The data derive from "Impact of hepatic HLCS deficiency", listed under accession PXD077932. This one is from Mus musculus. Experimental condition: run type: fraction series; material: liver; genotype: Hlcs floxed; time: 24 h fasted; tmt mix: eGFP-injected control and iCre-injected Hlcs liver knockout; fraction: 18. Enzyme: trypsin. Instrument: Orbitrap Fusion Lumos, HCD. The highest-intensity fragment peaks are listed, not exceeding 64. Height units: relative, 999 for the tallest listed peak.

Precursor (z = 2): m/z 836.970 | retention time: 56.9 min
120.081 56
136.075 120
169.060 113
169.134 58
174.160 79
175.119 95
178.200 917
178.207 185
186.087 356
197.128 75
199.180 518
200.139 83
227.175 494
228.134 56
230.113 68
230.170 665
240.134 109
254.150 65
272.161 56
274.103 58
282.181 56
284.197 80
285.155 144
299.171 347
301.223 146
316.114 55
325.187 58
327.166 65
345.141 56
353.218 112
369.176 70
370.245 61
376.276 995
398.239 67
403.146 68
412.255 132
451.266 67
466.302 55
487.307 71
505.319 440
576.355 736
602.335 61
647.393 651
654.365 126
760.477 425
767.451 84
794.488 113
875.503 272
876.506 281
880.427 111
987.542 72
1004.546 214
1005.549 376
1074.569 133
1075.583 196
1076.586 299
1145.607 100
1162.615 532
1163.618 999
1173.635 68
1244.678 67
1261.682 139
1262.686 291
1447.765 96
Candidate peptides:
1. LLGQVSAEDLAAEK(tmt): very high, 99%
Modified residues: a TMT 6/10/11-plex tag on K14
Chemical formula: C70[13C]4H126N17[15N]O25
Calculated mass: 1671.9246 Da
Backbone bonds with an ion: 12 of 13
From protein: Biliverdin reductase A (Blvra, Q9CY64)
Species: Mus musculus
Order taken from the database: none
Explained peaks:
| m/z | ion |
|---|---|
| 186.087 | int GQ |
| 199.180 | a2 |
| 200.139 | int QV-28 |
| 227.175 | b2 |
| 228.134 | int QV |
| 230.170 | tag ion |
| 284.197 | b3 |
| 285.155 | int GQV |
| 299.171 | int LGQ |
| 316.114 | int AED |
| 376.276 | y1 |
| 398.239 | int LGQV |
| 403.146 | int SAED |
| 412.255 | b4 |
| 487.307 | y2-18 |
| 505.319 | y2 |
| 576.355 | y3 |
| 647.393 | y4 |
| 760.477 | y5 |
| 875.503 | y6 |
| 876.506 | y6 M+1 |
| 1004.546 | y7 |
| 1075.583 | y8 |
| 1162.615 | y9 |
| 1261.682 | y10 |